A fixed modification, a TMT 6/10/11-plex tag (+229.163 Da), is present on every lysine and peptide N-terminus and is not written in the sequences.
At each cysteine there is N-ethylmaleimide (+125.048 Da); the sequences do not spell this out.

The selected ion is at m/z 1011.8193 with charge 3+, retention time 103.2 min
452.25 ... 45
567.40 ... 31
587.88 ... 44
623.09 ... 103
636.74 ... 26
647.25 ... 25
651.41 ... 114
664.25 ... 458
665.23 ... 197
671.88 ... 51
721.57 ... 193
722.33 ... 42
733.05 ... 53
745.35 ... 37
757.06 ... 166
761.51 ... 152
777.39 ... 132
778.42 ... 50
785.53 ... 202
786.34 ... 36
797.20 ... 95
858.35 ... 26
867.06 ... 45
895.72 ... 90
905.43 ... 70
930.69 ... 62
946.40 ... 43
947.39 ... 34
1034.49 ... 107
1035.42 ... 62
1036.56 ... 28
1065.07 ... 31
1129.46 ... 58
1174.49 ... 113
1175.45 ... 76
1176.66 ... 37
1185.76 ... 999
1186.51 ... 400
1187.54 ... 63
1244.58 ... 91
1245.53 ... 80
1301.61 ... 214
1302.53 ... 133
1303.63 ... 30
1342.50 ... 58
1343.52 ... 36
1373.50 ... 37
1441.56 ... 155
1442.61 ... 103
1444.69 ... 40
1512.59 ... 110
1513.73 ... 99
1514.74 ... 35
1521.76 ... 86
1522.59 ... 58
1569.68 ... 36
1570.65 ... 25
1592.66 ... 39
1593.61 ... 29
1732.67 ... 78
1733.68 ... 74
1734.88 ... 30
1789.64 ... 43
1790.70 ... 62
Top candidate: YFYDQCPAVAGYGPIEQLPDYNR [very high]
Precursor mass error: +4.7 ppm | Share of listed intensity explained: 81% | Species: Mus musculus | Residues whose order the peaks leave open: Y1-Q5, P7-A8, P14-I15, P19-D20, Y21-R23
Ion assignments:
452.25  y3
623.09  y10^2
647.25  y5-NH3
651.41  y11^2
664.25  y5
665.23  y5 M+1
721.57  b9^2
733.05  y12^2
757.06  b10^2
761.51  y13^2
777.39  y6
778.42  y6 M+1
785.53  b11^2
797.20  y14^2
867.06  b12^2
895.72  b13^2
905.43  y7
930.69  y17^2
946.40  b5
1034.49  y8
1065.07  b16^2
1174.49  b6
1175.45  b6 M+1
1185.76  b18^2
1244.58  y10
1245.53  y10 M+1
1301.61  y11
1302.53  y11 M+1
1342.50  b8
1343.52  b8 M+1
1441.56  b9
1442.61  b9 M+1
1512.59  b10
1513.73  b10 M+1
1521.76  y13
1522.59  y13 M+1
1569.68  b11
1570.65  b11 M+1
1592.66  y14
1593.61  y14 M+1
1732.67  b12
1733.68  b12 M+1
1789.64  b13

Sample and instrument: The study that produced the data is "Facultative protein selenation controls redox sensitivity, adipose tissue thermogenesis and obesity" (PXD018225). The sample derives from Mus musculus. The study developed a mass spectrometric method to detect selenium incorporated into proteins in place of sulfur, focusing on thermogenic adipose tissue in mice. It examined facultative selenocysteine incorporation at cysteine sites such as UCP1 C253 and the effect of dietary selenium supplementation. Protein digestion was performed with trypsin. Setup: LTQ Orbitrap Velos, CID. Expect fragment mass errors of up to 0.5 m/z.